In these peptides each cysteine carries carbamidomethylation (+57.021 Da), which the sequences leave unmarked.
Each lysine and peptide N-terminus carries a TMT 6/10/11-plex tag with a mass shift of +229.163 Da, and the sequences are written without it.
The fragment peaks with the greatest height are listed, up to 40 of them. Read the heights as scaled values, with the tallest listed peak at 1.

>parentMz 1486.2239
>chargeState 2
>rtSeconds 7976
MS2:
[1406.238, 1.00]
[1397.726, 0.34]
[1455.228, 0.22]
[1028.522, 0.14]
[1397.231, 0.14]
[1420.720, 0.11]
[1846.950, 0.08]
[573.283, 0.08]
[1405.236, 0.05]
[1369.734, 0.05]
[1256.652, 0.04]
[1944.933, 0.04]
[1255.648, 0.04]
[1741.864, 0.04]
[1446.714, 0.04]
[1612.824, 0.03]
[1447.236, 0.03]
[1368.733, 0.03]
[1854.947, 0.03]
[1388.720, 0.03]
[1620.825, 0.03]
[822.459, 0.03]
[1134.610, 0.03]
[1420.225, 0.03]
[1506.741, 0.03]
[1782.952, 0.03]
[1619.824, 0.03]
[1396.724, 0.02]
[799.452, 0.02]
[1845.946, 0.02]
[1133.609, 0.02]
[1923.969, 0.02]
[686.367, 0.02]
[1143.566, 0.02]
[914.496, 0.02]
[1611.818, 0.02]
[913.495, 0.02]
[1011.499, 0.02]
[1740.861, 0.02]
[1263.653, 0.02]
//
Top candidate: NNDILNDNILNEELS(+79.97)EGEM(+15.99)IK (confidence 99%)
Modified residues: phosphorylation on S15 and oxidation on M19
Chemical formula: C116[13C]8H206N29[15N]2O48PS
Monoisotopic mass: 2970.4299 Da
Cleavages seen: 10 of 20
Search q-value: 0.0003
From protein: U4/U6.U5 small nuclear ribonucleoprotein, putative (PF3D7_0818000, C0H4V5)
Residues: 302-322
Protein's organism: Plasmodium falciparum
Residues the ladder does not order: N1-D3, N8-I9, N11-E12, L14-E16, G17-K21
Fragment matches:
573.28,b_3
686.37,b_4
799.45,b_5
822.46,y_5
913.50,b_6
914.50,b_6 isotope
1011.50,b_7-NH3
1028.52,b_7
1133.61,y_8-H3PO4
1134.61,y_8-H3PO4 isotope
1255.65,b_9
1256.65,b_9 isotope
1368.73,b_10
1369.73,b_10 isotope
1611.82,b_12
1612.82,b_12 isotope
1740.86,b_13
1845.95,y_14-H3PO4

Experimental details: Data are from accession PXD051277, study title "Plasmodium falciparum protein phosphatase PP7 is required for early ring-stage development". Biological source: Plasmodium falciparum 3D7. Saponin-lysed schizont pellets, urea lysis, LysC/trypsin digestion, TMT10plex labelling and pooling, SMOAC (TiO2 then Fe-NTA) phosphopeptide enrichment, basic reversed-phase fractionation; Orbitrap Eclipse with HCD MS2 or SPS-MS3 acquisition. Experimental condition: strain: 3D7 DiCre PP7-HA:loxP; material: schizonts (saponin-lysed parasite pellet); medium: RPMI 1640 with Albumax II in human erythrocytes; extract: SMOAC phosphopeptide enrichment, basic reversed-phase fractionation; tmt channels: vehicle (DMSO) vs rapamycin-induced PP7 disruption, 5 each; fraction: fraction 4. The protease used was trypsin. Spectra from Orbitrap Eclipse, fragmentation method CID.